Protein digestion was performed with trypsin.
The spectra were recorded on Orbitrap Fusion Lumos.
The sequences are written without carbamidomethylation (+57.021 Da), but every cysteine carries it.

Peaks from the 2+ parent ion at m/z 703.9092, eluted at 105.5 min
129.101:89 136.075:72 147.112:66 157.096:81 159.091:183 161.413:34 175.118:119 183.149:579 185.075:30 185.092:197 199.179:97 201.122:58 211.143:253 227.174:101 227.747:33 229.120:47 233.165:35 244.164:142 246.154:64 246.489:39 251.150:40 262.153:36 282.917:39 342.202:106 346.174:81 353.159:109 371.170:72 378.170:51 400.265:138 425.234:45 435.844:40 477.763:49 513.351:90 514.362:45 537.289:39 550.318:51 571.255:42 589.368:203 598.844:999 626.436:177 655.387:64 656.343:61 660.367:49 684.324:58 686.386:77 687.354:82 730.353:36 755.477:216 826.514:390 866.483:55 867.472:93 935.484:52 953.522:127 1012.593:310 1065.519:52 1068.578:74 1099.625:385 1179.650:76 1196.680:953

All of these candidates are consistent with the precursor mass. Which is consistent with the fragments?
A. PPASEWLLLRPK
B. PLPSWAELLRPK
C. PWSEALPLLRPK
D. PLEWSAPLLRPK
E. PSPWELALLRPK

Candidate B. How many b and y ions does each candidate match? 6 for A, 14 for B, 9 for C, 10 for D and 7 for E.

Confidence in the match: 99%
Fragment assignments:
y10 2+ 598.844
y10 1196.680
a2 183.149
y7 826.514
y9 1099.625
y8 1012.593
b2 211.143
y6 755.477
int PS 185.092
W immonium 159.091
y5 626.436
y2 244.164
y3 400.265
int PSW-H2O 353.159
int LL 227.174
int LL-CO 199.179
y4 513.351
y1-H2O 129.101
int PS-CO 157.096
y10-NH3 1179.650
int PSW 371.170
y1 147.112
y11 2+ 655.387
y9 2+ 550.318